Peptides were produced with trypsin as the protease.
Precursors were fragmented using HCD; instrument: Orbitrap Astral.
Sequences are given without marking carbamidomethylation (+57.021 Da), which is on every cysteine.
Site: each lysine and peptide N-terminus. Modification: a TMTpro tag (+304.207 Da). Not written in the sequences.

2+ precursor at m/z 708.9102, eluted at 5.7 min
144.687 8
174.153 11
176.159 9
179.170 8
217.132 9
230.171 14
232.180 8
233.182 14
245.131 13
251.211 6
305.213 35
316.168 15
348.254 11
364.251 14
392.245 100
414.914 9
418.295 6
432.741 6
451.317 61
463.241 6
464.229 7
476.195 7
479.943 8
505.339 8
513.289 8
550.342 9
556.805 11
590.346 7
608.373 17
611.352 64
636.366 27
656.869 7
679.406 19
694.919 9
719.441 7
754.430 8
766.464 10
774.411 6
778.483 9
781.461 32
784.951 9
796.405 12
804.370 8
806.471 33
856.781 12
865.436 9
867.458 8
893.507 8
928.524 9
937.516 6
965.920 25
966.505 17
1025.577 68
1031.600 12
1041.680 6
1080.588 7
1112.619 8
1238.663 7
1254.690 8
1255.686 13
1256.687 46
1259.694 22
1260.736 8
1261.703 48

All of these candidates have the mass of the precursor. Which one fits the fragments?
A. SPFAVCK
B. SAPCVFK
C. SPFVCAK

A fits best.

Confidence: very likely
Fragment annotation:
m/z 305.21: tag ion
m/z 316.17: internal PFA
m/z 364.25: a1
m/z 392.25: b1
m/z 451.32: y1
m/z 513.29: y6++
m/z 608.37: a3
m/z 611.35: y2
m/z 636.37: b3
m/z 781.46: y4
m/z 806.47: b5
m/z 928.52: y5
m/z 966.51: b6
m/z 1025.58: y6